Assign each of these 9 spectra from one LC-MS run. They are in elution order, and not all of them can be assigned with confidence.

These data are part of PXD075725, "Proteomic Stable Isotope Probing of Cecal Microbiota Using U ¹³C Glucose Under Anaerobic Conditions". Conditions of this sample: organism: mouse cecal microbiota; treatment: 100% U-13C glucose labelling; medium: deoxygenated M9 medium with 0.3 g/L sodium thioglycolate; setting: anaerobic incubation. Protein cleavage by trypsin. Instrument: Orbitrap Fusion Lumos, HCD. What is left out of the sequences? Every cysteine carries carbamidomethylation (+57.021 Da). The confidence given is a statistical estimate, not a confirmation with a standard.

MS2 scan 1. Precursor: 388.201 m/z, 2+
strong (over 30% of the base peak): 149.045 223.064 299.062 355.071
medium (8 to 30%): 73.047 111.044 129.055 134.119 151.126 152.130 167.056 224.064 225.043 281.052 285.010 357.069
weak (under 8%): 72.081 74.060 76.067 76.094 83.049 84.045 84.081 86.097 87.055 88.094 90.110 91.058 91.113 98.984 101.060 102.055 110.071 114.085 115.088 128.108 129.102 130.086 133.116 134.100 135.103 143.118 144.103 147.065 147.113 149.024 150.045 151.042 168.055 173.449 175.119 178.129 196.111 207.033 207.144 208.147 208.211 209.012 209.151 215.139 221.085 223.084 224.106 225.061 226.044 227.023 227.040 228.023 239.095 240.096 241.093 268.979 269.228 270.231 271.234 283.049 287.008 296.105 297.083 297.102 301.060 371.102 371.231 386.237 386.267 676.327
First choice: no confident match
Measured neutral mass: 774.387 Da

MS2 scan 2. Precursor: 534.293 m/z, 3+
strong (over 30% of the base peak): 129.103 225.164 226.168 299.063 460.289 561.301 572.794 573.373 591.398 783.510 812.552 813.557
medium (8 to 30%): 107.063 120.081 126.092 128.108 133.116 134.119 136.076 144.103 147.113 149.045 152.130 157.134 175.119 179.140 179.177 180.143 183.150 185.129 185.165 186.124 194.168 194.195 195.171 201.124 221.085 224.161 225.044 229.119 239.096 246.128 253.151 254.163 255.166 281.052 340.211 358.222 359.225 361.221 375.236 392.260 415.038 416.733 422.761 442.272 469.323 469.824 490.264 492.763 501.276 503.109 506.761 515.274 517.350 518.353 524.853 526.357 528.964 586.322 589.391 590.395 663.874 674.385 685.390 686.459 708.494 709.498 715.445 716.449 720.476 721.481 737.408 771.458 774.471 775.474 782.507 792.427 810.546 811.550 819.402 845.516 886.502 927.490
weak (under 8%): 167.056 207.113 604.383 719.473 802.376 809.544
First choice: KALESGVNQLADTVR
Probability: 90%
Explained intensity: 10% | Measured neutral mass: 1599.857 Da | Stretches of unproven order: K1-E4, S5-G6, N8-Q9, T13-V14
Annotation: 175.119 (y1) | 375.236 (y3) | 490.264 (y4) | 561.301 (y5) | 674.385 (y6) | 442.272 (b4) | 586.322 (b6) | 685.390 (b7) | 927.490 (b9)

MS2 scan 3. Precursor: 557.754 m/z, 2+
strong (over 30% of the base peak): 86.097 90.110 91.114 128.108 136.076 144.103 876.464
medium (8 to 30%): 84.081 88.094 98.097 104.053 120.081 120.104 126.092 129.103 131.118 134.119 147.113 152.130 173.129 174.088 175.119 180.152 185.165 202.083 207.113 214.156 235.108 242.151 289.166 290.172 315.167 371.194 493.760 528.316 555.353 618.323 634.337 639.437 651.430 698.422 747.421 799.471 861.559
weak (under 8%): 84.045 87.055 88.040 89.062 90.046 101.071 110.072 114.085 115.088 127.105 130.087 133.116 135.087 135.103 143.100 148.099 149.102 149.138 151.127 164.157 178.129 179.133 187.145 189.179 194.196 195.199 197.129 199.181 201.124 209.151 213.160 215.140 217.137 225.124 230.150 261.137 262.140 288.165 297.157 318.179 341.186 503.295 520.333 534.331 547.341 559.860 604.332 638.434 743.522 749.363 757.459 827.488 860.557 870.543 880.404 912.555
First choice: YAMMTLDGGR
Probability: 70%
Measured neutral mass: 1113.493 Da
Annotation: 175.119 (y1) | 289.166 (y3) | 618.323 (y6) | 749.363 (y7) | 880.404 (y8) | 235.108 (b2) | 207.113 (a2) | 86.097 (immonium L/I) | 88.040 (immonium D) | 104.053 (immonium M) | 136.076 (immonium Y)
Looks chimeric with: NSLTGLPIGGGK (2+), giving 147.113 (y1) | 202.083 (b2) | 315.167 (b3) | 318.179 (y4) | 528.316 (y6) | 698.422 (y8) | 799.471 (y9) | 912.555 (y10)

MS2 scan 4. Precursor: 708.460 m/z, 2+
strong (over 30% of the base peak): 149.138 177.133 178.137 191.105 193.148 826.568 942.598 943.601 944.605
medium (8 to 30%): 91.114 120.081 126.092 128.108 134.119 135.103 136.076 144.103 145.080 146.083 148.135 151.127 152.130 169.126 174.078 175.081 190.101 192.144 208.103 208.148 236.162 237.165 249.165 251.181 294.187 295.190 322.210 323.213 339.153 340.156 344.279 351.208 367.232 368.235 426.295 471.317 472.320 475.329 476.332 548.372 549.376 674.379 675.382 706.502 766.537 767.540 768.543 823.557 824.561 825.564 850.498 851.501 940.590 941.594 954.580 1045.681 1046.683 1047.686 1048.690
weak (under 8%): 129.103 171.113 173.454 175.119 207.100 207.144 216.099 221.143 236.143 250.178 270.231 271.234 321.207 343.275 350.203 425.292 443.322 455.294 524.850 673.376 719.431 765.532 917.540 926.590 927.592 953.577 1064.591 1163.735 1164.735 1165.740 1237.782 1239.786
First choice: unassigned
Measured neutral mass: 1414.905 Da

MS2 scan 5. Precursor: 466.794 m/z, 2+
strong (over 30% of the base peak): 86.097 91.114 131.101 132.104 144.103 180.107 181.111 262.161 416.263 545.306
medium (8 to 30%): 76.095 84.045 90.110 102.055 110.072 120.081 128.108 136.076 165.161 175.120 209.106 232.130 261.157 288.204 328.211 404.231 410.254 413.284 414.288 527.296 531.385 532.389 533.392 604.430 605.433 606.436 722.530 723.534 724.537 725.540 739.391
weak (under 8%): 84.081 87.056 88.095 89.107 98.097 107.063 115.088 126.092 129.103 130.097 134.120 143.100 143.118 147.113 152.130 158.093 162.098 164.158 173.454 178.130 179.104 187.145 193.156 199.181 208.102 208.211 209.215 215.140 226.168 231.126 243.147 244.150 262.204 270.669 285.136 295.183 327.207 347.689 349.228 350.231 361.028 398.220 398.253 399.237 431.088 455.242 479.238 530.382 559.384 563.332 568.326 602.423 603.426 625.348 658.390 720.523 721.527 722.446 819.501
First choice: no reliable match
Measured neutral mass: 931.573 Da

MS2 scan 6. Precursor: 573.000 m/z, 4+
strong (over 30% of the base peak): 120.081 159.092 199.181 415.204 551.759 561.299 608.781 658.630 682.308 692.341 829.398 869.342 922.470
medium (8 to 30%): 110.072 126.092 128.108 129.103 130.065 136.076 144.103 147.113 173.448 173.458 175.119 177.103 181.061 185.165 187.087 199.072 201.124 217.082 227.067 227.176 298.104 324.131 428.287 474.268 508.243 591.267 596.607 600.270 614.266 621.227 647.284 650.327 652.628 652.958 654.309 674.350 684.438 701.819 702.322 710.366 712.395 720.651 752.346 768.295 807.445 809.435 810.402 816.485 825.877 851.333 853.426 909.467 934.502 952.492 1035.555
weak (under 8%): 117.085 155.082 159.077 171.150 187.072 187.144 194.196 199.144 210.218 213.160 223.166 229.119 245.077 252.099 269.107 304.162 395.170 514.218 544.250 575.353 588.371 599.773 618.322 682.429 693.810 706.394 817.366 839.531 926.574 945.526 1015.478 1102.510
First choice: EDAGEHFTWNSWHMSGIER
Probability: 99%
Explained intensity: 54% | Measured neutral mass: 2287.971 Da | Stretches of unproven order: G4-E5, G16-I17
Annotation: 175.119 (y1) | 304.162 (y2) | 474.268 (y4) | 561.299 (y5) | 692.341 (y6) | 829.398 (y7) | 415.204 (y7^2) | 1015.478 (y8) | 508.243 (y8^2) | 1102.510 (y9) | 551.759 (y9^2) | 608.781 (y10^2) | 701.819 (y11^2) | 752.346 (y12^2) | 825.877 (y13^2) | 596.607 (y14^3) | 658.630 (y16^3) | 682.308 (y17^3) | 720.651 (y18^3) | 245.077 (b2) | 599.773 (y10-H2O^2) | 600.270 (y10-NH3^2) | 817.366 (y13-NH3^2) | 227.067 (b2-H2O) | 298.104 (b3-H2O) | 621.227 (b6-H2O) | 768.295 (b7-H2O) | 869.342 (b8-H2O) | 217.082 (a2) | 159.077 (internal DA-CO) | 187.072 (internal DA) | 269.107 (internal HM) | 324.131 (internal GEH) | 395.170 (internal AGEH) | 110.072 (immonium H) | 120.081 (immonium F) | 159.092 (immonium W) | 702.322 (y11^2 13C)

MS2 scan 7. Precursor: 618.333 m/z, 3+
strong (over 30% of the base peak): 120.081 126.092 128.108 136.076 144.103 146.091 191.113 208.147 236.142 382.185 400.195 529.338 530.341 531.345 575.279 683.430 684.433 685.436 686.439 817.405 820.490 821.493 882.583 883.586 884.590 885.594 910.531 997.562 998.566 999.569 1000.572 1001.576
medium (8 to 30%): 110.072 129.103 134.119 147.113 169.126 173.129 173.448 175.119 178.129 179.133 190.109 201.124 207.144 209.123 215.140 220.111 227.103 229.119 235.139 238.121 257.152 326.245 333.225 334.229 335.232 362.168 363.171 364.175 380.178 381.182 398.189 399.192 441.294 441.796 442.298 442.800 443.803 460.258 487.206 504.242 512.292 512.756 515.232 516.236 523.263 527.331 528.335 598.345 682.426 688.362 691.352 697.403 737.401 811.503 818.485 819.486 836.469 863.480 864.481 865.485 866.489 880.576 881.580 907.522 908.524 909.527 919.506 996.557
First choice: MPIAVPAGVTVEIAENNK
Probability: 90%
Explained intensity: 9% | Measured neutral mass: 1851.977 Da | Stretches of unproven order: M1-V5, P6-G8, T10-V11, E15-N17
Annotation: 147.113 (y1) | 504.242 (y4) | 575.279 (y5) | 688.362 (y6) | 817.405 (y7) | 512.292 (b5) | 737.401 (b8) | 836.469 (b9) | 129.103 (y1-H2O) | 919.506 (b10-H2O)

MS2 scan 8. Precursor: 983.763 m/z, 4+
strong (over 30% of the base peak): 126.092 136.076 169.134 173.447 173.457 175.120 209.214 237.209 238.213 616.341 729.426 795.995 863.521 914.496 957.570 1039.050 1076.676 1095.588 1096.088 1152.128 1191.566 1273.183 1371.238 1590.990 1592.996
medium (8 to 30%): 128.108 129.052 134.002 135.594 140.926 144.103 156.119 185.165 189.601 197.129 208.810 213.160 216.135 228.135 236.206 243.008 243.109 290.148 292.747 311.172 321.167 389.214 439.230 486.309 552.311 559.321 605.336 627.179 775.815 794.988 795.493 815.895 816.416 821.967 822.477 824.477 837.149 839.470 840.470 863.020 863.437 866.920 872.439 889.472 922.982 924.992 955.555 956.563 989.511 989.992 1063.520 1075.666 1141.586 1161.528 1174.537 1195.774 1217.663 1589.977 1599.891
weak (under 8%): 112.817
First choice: LVTYQTDANGQPVNQILVEAATDIDKELYLGAVVDR
Probability: 90%
Explained intensity: 39% | Measured neutral mass: 3931.023 Da | Stretches of unproven order: L1-V2, T3-Q5, T6-G10, P12-V13, N14-Q15, A21-Y29, A32-V33
Annotation: 175.120 (y1) | 290.148 (y2) | 389.214 (y3) | 559.321 (y5) | 616.341 (y6) | 729.426 (y7) | 889.472 (y16^2) | 924.992 (y17^2) | 989.511 (y18^2) | 1039.050 (y19^2) | 1095.588 (y20^2) | 1152.128 (y21^2) | 1273.183 (y23^2) | 1371.238 (y25^2) | 914.496 (y25^3) | 213.160 (b2) | 605.336 (b5) | 1063.520 (b10) | 1191.566 (b11) | 1174.537 (b11-NH3) | 185.165 (a2) | 228.135 (internal GAV) | 243.109 (internal ANG) | 311.172 (internal PVN) | 439.230 (internal QPVN) | 552.311 (internal PVNQI) | 136.076 (immonium Y) | 1096.088 (y20^2 13C)

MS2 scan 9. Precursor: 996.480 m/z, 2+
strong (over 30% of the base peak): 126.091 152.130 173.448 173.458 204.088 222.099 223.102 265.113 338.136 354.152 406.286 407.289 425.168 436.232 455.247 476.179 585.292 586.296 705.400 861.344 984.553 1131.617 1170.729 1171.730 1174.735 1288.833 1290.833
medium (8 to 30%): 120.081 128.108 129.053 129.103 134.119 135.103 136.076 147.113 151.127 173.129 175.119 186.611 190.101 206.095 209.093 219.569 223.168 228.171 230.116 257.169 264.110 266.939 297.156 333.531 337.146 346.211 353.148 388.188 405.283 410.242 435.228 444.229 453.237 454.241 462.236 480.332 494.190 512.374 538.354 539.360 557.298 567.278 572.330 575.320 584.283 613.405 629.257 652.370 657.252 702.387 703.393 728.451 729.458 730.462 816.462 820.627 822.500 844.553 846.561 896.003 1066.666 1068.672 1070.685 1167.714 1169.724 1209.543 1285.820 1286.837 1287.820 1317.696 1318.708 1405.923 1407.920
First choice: [Gln->pyro-Glu]-QPESSYWFPAQLLEWK
Probability: 99%
Explained intensity: 19% | Measured neutral mass: 1990.945 Da | Stretches of unproven order: Q1-P2, S5-Y6, P9-A10, Q11-L12, E14-W15
Annotation: 147.113 (y1) | 462.236 (y3) | 575.320 (y4) | 816.462 (y6) | 984.553 (y8) | 1131.617 (y9) | 1317.696 (y10) | 209.093 (b2) | 338.136 (b3) | 425.168 (b4) | 861.344 (b7) | 129.103 (y1-H2O) | 444.229 (y3-H2O) | 494.190 (b5-H2O) | 657.252 (b6-H2O) | 120.081 (immonium F) | 136.076 (immonium Y) | 1318.708 (y10 13C)